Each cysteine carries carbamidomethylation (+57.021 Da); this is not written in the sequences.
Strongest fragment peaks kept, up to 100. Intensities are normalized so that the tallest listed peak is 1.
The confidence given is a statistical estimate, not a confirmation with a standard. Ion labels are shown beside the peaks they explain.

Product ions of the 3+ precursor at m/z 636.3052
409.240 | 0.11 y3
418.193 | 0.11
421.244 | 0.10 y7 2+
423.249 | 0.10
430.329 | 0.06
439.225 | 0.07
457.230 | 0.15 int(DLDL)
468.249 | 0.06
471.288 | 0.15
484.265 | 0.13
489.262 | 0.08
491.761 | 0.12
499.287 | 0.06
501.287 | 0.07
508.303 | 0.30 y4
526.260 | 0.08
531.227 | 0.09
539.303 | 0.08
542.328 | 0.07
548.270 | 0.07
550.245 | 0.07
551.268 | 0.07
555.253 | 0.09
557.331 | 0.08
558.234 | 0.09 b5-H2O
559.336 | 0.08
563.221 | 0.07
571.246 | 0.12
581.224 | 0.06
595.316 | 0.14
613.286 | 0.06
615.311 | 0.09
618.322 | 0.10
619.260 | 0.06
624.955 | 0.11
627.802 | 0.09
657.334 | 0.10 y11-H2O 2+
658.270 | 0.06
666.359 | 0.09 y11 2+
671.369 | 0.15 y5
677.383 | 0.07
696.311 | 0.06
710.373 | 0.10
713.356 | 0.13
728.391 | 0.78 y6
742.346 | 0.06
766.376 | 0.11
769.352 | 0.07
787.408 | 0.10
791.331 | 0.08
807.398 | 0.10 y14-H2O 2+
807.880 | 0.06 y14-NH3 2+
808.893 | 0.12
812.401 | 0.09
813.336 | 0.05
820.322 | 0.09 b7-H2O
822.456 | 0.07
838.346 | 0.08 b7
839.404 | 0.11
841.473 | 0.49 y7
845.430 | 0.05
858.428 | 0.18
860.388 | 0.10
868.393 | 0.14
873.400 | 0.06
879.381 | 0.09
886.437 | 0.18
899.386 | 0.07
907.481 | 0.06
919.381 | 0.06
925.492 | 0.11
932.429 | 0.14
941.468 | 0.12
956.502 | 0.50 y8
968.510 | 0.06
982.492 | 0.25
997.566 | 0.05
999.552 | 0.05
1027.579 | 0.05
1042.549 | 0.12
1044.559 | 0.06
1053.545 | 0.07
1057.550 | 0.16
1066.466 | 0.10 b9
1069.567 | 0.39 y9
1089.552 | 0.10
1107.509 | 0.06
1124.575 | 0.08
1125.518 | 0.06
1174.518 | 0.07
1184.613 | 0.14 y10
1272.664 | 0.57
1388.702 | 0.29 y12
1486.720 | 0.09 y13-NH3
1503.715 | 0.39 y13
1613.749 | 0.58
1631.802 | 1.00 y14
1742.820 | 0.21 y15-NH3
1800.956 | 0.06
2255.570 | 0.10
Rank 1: FQQDGFDLDLGYVHPR
Probability correct: 99%
Modifications: none
Chemical formula: C87H123N23O26
Monoisotopic mass: 1905.9010 Da
Precursor error: -3.8 ppm
Matched intensity: 42%
Backbone bonds with an ion: 12 of 15
Measured neutral mass: 1905.894 Da

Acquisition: The sample analysed here came from Phytophthora nicotianae. Recorded for this sample: material: zoospore flagella membrane fraction; time: zoospore stage; medium: V8 liquid medium, then 2% water agar for 7 days, zoospores released in water; extract: membrane-enriched (Mem-PER), SDS-PAGE gel band in-gel tryptic digest. Digested with trypsin. Spectra were acquired on timsTOF Pro.